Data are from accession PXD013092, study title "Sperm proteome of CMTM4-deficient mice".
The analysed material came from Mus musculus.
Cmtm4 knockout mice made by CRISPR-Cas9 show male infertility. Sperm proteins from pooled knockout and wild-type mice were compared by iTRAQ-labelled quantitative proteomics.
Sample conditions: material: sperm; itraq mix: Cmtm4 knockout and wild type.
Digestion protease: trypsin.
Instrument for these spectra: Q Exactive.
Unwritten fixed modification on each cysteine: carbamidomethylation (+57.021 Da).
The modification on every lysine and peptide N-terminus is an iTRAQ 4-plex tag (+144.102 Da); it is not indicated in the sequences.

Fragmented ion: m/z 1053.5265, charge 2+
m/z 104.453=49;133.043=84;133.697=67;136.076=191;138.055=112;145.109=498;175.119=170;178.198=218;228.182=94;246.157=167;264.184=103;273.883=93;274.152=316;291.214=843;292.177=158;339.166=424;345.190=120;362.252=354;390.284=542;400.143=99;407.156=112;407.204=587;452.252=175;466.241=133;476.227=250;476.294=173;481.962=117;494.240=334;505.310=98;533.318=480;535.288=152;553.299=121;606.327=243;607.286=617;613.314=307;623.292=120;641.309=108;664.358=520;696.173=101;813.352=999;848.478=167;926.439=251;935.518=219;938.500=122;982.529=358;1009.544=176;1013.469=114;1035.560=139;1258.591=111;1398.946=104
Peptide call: FDSFGDLSSASAIMGNAK, 0.99
PTMs: only the fixed ones; Molecular formula: C86[13C]6H144N22[15N]2O30S; Calculated monoisotopic mass: 2105.0343 Da; Mass error: +2.0 ppm; Matched intensity: 56%; Bond coverage: 14 of 17; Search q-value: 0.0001; Measured neutral mass: 2105.038 Da; Peptide ends: one end was not made by the enzyme
Labelled peaks:
m/z 104.453=49 (unknown);133.043=84 (unknown);133.697=67 (unknown);136.076=191 (unknown);138.055=112 (unknown);145.109=498 (tag ion);175.119=170 (unknown);178.198=218 (unknown);228.182=94 (unknown);246.157=167 (unknown);264.184=103 (a1);273.883=93 (unknown);274.152=316 (unknown);291.214=843 (y1);292.177=158 (b1);339.166=424 (unknown);345.190=120 (unknown);362.252=354 (y2);390.284=542 (unknown);400.143=99 (unknown);407.156=112 (internal-DSFG);407.204=587 (b2);452.252=175 (unknown);466.241=133 (a3);476.227=250 (b3-H2O);476.294=173 (y3);481.962=117 (unknown);494.240=334 (b3);505.310=98 (unknown);533.318=480 (y4);535.288=152 (unknown);553.299=121 (unknown);606.327=243 (unknown);607.286=617 (unknown);613.314=307 (a4);623.292=120 (b4-H2O);641.309=108 (b4);664.358=520 (y5);696.173=101 (unknown);813.352=999 (b6);848.478=167 (y7);926.439=251 (b7);935.518=219 (y8);938.500=122 (unknown);982.529=358 (unknown);1009.544=176 (unknown);1013.469=114 (b8);1035.560=139 (unknown);1258.591=111 (unknown);1398.946=104 (unknown)